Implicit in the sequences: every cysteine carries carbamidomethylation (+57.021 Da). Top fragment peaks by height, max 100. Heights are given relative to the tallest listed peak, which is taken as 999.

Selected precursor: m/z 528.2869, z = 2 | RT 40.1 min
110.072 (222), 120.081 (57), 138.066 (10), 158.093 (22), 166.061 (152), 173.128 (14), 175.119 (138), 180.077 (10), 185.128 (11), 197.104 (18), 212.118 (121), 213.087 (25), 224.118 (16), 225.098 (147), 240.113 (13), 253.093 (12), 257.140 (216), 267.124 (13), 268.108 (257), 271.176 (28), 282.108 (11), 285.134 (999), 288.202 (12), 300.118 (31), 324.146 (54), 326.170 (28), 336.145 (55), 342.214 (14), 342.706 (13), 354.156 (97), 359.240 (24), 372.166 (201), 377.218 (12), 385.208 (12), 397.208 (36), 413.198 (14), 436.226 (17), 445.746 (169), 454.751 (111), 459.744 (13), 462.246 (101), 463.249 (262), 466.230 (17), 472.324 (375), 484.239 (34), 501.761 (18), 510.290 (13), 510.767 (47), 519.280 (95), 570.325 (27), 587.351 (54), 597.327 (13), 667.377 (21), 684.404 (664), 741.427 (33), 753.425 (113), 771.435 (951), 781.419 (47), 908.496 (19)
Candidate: FHSPDLAIR
Probability correct: 99%
Molecular formula: C48H74N14O13 | Calculated monoisotopic mass: 1054.5560 Da | Cleavages seen: 8 of 8 | Species: Homo sapiens | Neutral mass: 1054.559 Da
Ion assignments:
110.072: H immonium
120.081: F immonium
158.093: y1-NH3+
175.119: y1+
185.128: int. LA
197.104: int. HS-CO
213.087: int. PD
225.098: int. HS
257.140: a2+
267.124: b2-H2O+
271.176: y2-NH3+
282.108: int. SPD-H2O
285.134: b2+
288.202: y2+
300.118: int. SPD
326.170: int. PDL
342.214: y3-NH3+
342.706: y6++
354.156: b3-H2O+
359.240: y3+
372.166: b3+
377.218: y7-H2O++
397.208: int. PDLA
445.746: y8-H2O++
454.751: y8++
472.324: y4+
510.290: int. PDLAI
519.280: prec-H2O++
570.325: y5-NH3+
587.351: y5+
667.377: y6-NH3+
684.404: y6+
753.425: y7-H2O+
771.435: y7+
908.496: y8+

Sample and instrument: Sample source (organism): Homo sapiens. The peptide ions were fragmented by HCD.